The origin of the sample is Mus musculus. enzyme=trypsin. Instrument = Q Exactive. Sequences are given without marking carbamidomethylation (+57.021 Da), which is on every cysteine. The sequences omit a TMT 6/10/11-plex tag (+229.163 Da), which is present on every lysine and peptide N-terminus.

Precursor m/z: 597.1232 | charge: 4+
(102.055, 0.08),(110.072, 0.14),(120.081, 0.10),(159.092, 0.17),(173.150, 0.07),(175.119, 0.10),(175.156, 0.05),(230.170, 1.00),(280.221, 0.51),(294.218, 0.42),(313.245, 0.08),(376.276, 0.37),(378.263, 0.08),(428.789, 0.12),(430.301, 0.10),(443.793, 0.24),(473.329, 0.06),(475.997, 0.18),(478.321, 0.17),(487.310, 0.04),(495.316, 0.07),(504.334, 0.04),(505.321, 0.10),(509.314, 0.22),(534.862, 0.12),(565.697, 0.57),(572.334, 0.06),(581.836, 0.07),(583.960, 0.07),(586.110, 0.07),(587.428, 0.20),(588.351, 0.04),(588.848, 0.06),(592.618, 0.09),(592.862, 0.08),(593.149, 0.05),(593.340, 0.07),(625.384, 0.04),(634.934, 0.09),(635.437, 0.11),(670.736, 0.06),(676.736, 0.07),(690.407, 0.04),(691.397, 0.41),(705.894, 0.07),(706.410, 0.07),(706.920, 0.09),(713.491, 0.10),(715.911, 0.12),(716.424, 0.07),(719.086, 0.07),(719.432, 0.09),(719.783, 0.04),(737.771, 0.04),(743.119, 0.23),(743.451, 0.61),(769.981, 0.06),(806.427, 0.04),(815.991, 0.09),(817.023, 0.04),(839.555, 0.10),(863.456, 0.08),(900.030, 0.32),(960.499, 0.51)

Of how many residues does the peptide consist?
Length: 13 residues.

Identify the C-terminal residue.
Lysine, written K.

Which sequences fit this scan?
KPATVLKPGDWEK
Estimated probability: 0.99
Other candidates: none

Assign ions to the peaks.
102.055 is Imm-E, 159.092 is Imm-W, 230.170 is tag ion, 294.218 is b1 2+, 376.276 is y1, 378.263 is b3 2+, 428.789 is b4 2+, 475.997 is b7 3+, 478.321 is b5 2+, 487.310 is y2-H2O, 505.321 is y2, 534.862 is b6 2+, 565.697 is b10 3+, 587.428 is b1, 592.618 is p-H2O 4+, 592.862 is p-NH3 4+, 670.736 is b12 3+, 691.397 is y3, 706.920 is y8-H2O 2+, 713.491 is b7 2+, 806.427 is y4, 815.991 is y10 2+, 839.555 is int(PATVLK), 863.456 is y5, 900.030 is y12 2+, 960.499 is y6

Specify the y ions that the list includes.
y1, y2, y3, y4, y5, y6, y10 and y12.

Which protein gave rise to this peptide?
5'-3' exoribonuclease 2 (Xrn2, Q9DBR1), residues 776 to 788.